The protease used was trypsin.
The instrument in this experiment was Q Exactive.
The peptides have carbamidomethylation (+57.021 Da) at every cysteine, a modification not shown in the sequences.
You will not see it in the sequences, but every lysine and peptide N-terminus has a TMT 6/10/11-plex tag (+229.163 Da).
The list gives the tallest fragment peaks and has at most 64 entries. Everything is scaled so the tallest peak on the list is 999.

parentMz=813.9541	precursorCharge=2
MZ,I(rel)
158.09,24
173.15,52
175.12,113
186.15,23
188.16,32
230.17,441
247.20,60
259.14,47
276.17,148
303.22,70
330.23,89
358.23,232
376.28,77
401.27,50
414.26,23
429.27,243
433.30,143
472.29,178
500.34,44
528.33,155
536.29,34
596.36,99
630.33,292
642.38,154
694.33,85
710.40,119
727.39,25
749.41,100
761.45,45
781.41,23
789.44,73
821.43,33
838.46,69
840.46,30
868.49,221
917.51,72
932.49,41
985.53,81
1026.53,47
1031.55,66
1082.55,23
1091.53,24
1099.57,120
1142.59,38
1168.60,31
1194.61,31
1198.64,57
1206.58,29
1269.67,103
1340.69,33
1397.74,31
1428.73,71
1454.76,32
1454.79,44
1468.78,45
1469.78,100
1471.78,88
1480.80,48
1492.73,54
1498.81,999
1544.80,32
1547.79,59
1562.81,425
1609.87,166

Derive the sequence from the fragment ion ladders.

Precursor neutral mass is 1625.894 Da (m/z 813.9541, charge state 2+).

y ions in order from the C-terminus, measured from water plus a proton (19.018):
y1 376.28: +357.26 = K(+229.16)
y2 433.30: +57.02 = G
y3 596.36: +163.06 = Y
y4 710.40: +114.04 = N
y5 838.46: +128.06 = Q
y6 985.53: +147.07 = F
y7 1099.57: +114.04 = N
y8 1198.64: +99.07 = V
y9 1269.67: +71.03 = A
Delta mass, final y ion to intact peptide (MH+): 357.23 = Q with the terminal +229.16

b series (read from the N-terminus; start 1.007, a proton):
b1 358.23: +357.22 = Q with the terminal +229.16
b2 429.27: +71.04 = A
b3 528.33: +99.06 = V
b4 642.38: +114.05 = N
b5 789.44: +147.06 = F
b6 917.51: +128.07 = Q
b7 1031.55: +114.04 = N
b8 1194.61: +163.06 = Y
Step from the last b ion to MH+ less water: 414.28 = a mass that would fit G + K(+229.16)

The peptide in the match is QAVNFQNYGK, at 1625.893 Da by calculation.

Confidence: almost certain
Fragment ions: whole tag 230.17 | a1+ 330.23 | b1+ 358.23 | y1+ 376.28 | a2+ 401.27 | b2+ 429.27 | y2+ 433.30 | a3+ 500.34 | b3+ 528.33 | y3+ 596.36 | b4+ 642.38 | y4+ 710.40 | a5+ 761.45 | b5+ 789.44 | y5-NH3+ 821.43 | y5+ 838.46 | b6+ 917.51 | y6+ 985.53 | b7+ 1031.55 | y7-NH3+ 1082.55 | y7+ 1099.57 | b8+ 1194.61 | y8+ 1198.64 | y9+ 1269.67